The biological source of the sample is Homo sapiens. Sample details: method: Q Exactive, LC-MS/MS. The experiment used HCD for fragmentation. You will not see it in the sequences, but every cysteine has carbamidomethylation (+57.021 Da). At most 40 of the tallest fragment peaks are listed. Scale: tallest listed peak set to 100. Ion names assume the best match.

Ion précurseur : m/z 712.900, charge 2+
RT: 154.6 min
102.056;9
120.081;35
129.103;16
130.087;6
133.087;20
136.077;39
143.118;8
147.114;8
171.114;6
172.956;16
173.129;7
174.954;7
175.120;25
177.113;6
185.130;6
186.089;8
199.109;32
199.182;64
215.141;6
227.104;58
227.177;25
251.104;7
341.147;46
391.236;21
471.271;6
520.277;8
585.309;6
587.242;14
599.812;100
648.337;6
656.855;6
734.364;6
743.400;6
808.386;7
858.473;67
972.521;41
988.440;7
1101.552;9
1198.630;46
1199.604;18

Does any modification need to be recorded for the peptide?
Negative.

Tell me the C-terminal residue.
Lysine, written K.

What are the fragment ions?
* 147.114 = y1
* 391.236 = y3
* 520.277 = y4
* 648.337 = y5
* 858.473 = y7
* 972.521 = y8
* 1101.552 = y9
* 1198.630 = y10
* 599.812 = y10++
* 227.177 = b2
* 129.103 = y1-H2O
* 130.087 = y1-NH3
* 199.182 = a2
* 199.109 = int. PE-CO
* 227.104 = int. PE
* 341.147 = int. PEN
* 102.056 = immonium E
* 120.081 = immonium F

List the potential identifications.
LLPENPLQEPFK (0.99)